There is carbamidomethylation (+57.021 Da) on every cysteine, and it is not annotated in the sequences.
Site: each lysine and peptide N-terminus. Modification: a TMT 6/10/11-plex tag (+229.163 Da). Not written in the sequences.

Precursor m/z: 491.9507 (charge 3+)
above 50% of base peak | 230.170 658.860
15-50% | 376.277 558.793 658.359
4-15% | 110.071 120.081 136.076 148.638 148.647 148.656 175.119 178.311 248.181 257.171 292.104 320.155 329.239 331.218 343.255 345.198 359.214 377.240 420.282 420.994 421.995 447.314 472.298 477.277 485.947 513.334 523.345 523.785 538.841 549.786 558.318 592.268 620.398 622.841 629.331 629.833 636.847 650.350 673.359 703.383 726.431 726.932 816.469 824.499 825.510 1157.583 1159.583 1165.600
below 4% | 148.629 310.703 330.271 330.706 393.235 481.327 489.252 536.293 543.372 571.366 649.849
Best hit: unidentified
Observed mass: 1472.830 Da

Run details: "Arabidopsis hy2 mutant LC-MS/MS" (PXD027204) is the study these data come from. The analysed material came from Arabidopsis thaliana. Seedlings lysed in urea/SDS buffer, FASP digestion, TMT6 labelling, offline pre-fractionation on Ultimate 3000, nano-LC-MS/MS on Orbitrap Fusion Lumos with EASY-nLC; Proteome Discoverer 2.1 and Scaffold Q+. Experimental condition: strain: Col-4; material: seedlings; genotype: wild type; medium: half-strength Murashige and Skoog, 1% sucrose, agar; fraction: 5. Protease for the digest: trypsin. Instrument: Orbitrap Fusion Lumos; fragmentation: HCD.